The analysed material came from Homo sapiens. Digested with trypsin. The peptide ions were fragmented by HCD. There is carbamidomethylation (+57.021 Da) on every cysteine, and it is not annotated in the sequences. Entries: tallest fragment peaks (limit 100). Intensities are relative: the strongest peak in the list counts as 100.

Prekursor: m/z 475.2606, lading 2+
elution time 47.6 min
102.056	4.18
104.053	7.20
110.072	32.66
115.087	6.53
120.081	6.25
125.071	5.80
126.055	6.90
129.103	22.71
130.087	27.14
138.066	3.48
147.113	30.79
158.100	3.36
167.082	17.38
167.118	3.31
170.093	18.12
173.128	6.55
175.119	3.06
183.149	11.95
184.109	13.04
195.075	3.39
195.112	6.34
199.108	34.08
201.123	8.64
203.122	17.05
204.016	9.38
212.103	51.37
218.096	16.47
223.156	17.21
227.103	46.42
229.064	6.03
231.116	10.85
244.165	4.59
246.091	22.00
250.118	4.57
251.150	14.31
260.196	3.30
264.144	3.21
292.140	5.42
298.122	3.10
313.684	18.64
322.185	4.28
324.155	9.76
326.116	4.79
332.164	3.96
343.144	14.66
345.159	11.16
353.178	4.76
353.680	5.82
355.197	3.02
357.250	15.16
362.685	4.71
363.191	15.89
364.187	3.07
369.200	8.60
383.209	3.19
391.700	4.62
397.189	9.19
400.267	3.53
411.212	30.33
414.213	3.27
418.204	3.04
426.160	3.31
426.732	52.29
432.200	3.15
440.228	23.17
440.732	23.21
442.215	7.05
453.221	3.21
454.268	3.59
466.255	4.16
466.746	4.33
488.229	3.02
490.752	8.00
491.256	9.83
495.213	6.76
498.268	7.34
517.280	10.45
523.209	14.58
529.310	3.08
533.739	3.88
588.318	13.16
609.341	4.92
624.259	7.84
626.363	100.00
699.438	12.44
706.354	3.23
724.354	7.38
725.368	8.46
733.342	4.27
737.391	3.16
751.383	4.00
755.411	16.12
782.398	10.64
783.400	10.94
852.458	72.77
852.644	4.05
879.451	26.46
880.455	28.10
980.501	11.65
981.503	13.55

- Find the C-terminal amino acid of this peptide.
  K, lysine.

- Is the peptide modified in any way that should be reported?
  None.

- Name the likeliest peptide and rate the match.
  PPEPERPK (confidence 0.99)

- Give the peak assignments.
  102.06 = imm E | 129.10 = y(1)-H2O | 130.09 = y(1)-NH3 | 147.11 = y(1) | 167.12 = a(2) | 195.11 = b(2) | 244.17 = y(2) | 313.68 = y(5)²⁺ | 324.16 = b(3) | 353.68 = b(6)²⁺ | 369.20 = y(6)-H2O²⁺ | 400.27 = y(3) | 426.73 = y(7)²⁺ | 466.26 = precursor-H2O²⁺ | 466.75 = precursor-NH3²⁺ | 529.31 = y(4) | 609.34 = y(5)-NH3 | 626.36 = y(5) | 706.35 = b(6) | 737.39 = y(6)-H2O | 755.41 = y(6) | 852.46 = y(7)

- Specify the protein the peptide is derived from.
  Myosin light chain 3 (MYL3, P08590), residues 26 to 33.

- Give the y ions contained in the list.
  y1, y2, y3, y4, y5, y6 and y7.

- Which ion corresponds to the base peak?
  Ion y(5) is the peak at m/z 626.363: the last 5 residues (PERPK), charge 1+.

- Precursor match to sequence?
  theoretical_mz=475.2587; error=+4.0 ppm.